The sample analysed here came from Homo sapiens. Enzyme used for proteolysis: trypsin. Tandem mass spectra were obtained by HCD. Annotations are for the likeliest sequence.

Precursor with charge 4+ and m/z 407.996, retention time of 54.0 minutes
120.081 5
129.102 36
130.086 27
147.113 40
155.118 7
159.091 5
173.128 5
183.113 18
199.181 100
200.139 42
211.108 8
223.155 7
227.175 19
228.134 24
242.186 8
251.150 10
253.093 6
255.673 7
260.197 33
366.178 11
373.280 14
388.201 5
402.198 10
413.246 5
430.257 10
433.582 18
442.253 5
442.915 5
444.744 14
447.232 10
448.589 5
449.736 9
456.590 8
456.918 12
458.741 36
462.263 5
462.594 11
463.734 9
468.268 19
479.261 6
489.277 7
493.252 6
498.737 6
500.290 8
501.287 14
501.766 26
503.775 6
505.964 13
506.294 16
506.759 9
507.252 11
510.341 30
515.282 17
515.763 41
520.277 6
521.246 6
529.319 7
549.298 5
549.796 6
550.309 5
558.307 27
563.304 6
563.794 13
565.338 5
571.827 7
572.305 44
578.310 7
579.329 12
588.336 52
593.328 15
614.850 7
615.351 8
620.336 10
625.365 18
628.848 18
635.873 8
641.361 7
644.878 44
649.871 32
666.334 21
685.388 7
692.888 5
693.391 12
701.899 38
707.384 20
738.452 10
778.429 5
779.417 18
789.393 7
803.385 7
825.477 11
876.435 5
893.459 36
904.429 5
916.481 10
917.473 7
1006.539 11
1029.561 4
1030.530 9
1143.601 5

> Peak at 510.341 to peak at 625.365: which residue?
The interval measures 115.024 and matches aspartate (D), residue mass 115.027.

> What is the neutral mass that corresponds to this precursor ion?
1627.955 Da, calculated as (m/z − 1.00728) × 4.

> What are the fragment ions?
| m/z | ion |
|---|---|
| 147.11 | y1+ +K |
| 260.20 | y2+ +L |
| 373.28 | y3+ +L |
| 510.34 | y4+ +H |
| 255.67 | y4++ |
| 625.37 | y5+ +D |
| 738.45 | y6+ +L |
| 825.48 | y7+ +S |
| 413.25 | y7++ |
| 588.34 | y10++ +GRH |
| 644.88 | y11++ +L |
| 430.26 | y11+++ |
| 701.90 | y12++ +N |
| 468.27 | y12+++ |
| 505.96 | y13+++ +L |
| 227.18 | b2+ +LL |
| 628.85 | b11++ |
| 685.39 | b12++ +L |
| 129.10 | y1-H2O+ |
| 130.09 | y1-NH3+ |
| 242.19 | y2-H2O+ |
| 579.33 | y10-H2O++ |
| 635.87 | y11-H2O++ |
| 692.89 | y12-H2O++ |
| 693.39 | y12-NH3++ |
| 620.34 | b11-NH3++ |
| 199.18 | a2+ |
| 366.18 | internal-LDH |
| 479.26 | internal-LDHL |
| 506.29 | y13+++ isotope |

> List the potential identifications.
* LLNLGRHSLDHLLK (confidence 99%)